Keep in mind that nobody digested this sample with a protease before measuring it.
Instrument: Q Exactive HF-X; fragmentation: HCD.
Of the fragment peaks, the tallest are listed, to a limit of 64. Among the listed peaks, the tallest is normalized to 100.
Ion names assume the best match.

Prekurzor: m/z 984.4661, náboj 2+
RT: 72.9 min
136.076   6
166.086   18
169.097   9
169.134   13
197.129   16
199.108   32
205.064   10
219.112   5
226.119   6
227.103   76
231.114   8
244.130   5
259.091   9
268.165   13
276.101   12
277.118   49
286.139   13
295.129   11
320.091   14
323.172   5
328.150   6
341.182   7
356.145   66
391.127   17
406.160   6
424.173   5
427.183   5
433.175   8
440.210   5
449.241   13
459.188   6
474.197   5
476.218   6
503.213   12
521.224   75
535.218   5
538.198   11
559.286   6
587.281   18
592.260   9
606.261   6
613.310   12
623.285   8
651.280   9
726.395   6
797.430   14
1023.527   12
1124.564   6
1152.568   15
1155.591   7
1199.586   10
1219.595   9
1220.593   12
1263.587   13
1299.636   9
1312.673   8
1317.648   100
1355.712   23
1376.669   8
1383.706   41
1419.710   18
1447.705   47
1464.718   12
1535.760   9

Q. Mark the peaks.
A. [(166.086, "y1"), (169.097, "AP internal"), (199.108, "PE-CO internal"), (205.064, "GM[Oxidation] internal"), (219.112, "AF internal"), (227.103, "PE internal"), (259.091, "EE internal"), (276.101, "GM[Oxidation]A internal"), (277.118, "y2-H2O"), (286.139, "b3"), (295.129, "y2"), (320.091, "DGM[Oxidation] internal"), (356.145, "PEE internal"), (391.127, "DGM[Oxidation]A internal"), (406.160, "y3-H2O"), (424.173, "y3"), (427.183, "APEE internal"), (433.175, "b4"), (503.213, "y4-H2O"), (521.224, "y4"), (587.281, "b6-CH4SO"), (592.260, "y5"), (613.310, "PPRFD internal"), (623.285, "b11-H2O++"), (651.280, "b6"), (726.395, "PPRFDL internal"), (1199.586, "b11-CH4SO"), (1220.593, "y10"), (1263.587, "b11"), (1299.636, "y11-H2O"), (1312.673, "b12-CH4SO"), (1317.648, "y11"), (1376.669, "b12"), (1383.706, "b13-CH4SO"), (1419.710, "a13"), (1447.705, "b13"), (1464.718, "y12"), (1535.760, "y13")]

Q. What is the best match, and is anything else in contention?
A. LDGM[Oxidation]AFPPRFDLAPEEF (confidence 0.99)

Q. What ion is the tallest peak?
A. The annotation at m/z 1317.648 is y11, which stands for the last 11 residues (PPRFDLAPEEF), charge 1+.